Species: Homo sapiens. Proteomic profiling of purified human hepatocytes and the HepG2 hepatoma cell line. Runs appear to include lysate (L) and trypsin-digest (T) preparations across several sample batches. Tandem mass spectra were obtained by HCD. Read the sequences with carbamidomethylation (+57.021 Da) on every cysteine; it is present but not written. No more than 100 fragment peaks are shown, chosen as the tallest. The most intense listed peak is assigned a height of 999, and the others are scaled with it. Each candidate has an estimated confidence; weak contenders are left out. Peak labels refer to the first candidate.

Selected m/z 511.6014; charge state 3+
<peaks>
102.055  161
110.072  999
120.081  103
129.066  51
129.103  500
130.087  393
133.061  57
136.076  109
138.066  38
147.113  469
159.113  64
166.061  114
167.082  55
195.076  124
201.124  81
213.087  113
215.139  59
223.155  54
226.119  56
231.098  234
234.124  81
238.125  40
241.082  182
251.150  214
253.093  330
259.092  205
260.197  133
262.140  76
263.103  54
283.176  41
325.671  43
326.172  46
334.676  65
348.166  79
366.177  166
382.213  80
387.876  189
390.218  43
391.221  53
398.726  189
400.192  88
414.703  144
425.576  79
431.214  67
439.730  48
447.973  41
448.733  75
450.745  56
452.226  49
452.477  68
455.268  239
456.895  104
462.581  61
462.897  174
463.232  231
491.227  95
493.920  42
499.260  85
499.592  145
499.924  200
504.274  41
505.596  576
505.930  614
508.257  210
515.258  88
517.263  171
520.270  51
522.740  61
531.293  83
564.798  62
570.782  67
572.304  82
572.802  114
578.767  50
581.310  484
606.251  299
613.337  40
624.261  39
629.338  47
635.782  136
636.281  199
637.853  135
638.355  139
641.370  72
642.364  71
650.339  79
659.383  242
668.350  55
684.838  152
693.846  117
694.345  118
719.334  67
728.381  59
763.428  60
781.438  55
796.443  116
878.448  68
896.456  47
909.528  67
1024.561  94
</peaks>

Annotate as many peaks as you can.
y1 +K 147.113, y2 +D 262.140, y5 +QRI 659.383, y6 +H 796.443, y6^2 398.726, y7 +L 909.528, y7^2 455.268, y8 +D 1024.561, y9^2 +H 581.310, y9^3 387.876, y10^2 +I 637.853, b2 +EE 259.092, b5 +IHD 624.261, b11^2 693.846, y1-18 129.103, y1-17 130.087, y5-18 641.370, y5-17 642.364, y9-18^2 572.304, y9-17^2 572.802, y10-17^2 629.338, b2-18 241.082, b4-18 491.227, b5-18 606.251, b6-18 719.334, b9-18^2 570.782, b11-18^2 684.838, a1 102.055, a2 231.098, precursor-18^3 505.596, int. IH-28 223.155, int. IH 251.150, int. HD 253.093, int. IHD 366.177, imm(H) 110.072, precursor-18^3 13C 505.930, y10^2 13C 638.355, b11^2 13C 694.345

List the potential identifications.
EEIHDLHQRIDK, probability 99%